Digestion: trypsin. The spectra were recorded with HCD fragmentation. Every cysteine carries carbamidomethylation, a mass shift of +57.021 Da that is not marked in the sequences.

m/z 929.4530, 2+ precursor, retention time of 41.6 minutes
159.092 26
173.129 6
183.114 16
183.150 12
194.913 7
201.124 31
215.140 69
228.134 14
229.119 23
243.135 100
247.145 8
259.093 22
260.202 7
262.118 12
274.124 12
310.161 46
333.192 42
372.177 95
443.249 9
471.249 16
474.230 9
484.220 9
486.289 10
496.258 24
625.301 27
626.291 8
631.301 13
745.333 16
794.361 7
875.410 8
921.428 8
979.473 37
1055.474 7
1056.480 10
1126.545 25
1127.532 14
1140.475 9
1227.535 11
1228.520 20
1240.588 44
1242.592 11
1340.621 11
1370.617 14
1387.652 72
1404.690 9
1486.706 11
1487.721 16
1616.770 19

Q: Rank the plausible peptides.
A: LEEVFNFK[+226.0776]EYWK
Estimated probability: 90%

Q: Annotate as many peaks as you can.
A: 333.192: y2, 496.258: y3, 625.301: y4, 979.473: y5, 1126.545: y6, 1240.588: y7, 1387.652: y8, 1486.706: y9, 243.135: b2, 372.177: b3, 471.249: b4, 1370.617: y8-NH3, 215.140: a2, 443.249: a4, 201.124: int. EV-CO, 229.119: int. EV, 247.145: int. VF, 259.093: int. EE, 262.118: int. FN, 484.220: int. K[+226.0776]E, 745.333: int. NFK[+226.0776]E, 794.361: int. FK[+226.0776]EY, 159.092: immonium W, 1487.721: y9 13C

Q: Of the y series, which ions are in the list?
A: y2, y3, y4, y5, y6, y7, y8 and y9.